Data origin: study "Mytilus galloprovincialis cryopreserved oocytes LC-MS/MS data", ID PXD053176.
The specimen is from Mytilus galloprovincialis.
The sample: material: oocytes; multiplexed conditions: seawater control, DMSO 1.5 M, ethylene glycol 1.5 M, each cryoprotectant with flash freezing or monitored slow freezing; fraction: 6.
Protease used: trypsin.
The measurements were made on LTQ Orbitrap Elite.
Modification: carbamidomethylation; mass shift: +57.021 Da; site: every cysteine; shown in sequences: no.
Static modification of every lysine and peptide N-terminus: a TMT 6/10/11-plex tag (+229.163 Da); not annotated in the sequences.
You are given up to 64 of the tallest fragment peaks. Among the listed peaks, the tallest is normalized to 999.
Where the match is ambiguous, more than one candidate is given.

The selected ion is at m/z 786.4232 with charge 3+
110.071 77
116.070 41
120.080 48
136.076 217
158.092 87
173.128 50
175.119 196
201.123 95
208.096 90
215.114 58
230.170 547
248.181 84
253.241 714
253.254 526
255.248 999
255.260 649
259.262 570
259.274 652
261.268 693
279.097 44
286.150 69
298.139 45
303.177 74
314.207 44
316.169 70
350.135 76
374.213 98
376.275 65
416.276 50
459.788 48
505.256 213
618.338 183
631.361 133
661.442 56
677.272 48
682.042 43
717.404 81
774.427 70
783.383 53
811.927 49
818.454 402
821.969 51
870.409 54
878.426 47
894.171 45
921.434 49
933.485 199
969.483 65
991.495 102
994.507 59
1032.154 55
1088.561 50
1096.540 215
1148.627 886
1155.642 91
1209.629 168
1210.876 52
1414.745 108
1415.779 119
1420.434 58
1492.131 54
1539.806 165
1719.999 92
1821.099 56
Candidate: KGNTSSDIYDTVLMAAGR [confident, 99%]
PTMs: only the fixed ones
Mass error: +0.6 ppm
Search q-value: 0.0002
Source protein: thioredoxin-disulfide reductase (NADPH) (MGAL_10B034914, A0A8B6FNI6)
Position in protein: 264-281
Taxon: Mytilus galloprovincialis
Measured neutral mass: 2356.248 Da
Order taken from the database: K1-D7, A16-G17
Identified fragments: 136.076 = imm(Y), 158.092 = y1-NH3, 175.119 = y1, 215.114 = y2-NH3, 230.170 = whole tag, 286.150 = y3-NH3, 303.177 = y3, 314.207 = TVL internal, 316.169 = LMA internal, 374.213 = y4, 505.256 = y5, 618.338 = y6, 631.361 = b8 2+, 717.404 = y7, 811.927 = b11-H2O 2+, 818.454 = y8, 933.485 = y9, 1096.540 = y10, 1148.627 = b7, 1209.629 = y11, 1539.806 = b10